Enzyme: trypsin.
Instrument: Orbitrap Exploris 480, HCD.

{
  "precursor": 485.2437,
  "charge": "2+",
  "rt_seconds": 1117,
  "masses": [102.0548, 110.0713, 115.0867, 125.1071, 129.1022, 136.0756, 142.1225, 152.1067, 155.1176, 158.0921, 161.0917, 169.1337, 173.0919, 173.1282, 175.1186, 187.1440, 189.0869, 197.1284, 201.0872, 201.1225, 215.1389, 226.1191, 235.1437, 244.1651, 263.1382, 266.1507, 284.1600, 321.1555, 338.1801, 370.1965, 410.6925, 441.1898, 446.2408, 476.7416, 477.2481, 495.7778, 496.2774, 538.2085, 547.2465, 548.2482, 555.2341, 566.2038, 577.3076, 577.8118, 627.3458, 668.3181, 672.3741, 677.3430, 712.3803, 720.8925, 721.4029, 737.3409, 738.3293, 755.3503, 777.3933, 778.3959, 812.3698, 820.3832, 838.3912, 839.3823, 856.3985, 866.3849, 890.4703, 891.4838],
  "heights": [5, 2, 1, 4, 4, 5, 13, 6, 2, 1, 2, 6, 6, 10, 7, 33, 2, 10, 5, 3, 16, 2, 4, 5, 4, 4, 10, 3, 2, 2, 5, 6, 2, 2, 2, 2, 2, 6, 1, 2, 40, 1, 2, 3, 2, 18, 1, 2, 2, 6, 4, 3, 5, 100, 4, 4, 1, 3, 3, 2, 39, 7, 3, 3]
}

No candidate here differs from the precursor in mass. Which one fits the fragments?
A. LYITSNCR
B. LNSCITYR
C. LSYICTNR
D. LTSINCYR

The peptide is LTSINCYR (D).

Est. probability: 99%
Ions assigned: {"y1": 175.1186, "y2": 338.1801, "y3": 441.1898, "y4": 555.2341, "y5": 668.3181, "y6": 755.3503, "y7": 856.3985, "b2": 215.1389, "y1-NH3": 158.0921, "y2-NH3": 321.1555, "y4-NH3": 538.2085, "y6-H2O": 737.3409, "y6-NH3": 738.3293, "y7-H2O": 838.3912, "b2-H2O": 197.1284, "b3-H2O": 284.1600, "a2": 187.1440, "internal TS-CO": 161.0917, "internal SI-CO": 173.1282, "internal TS": 189.0869, "internal SI": 201.1225, "Imm-Y": 136.0756}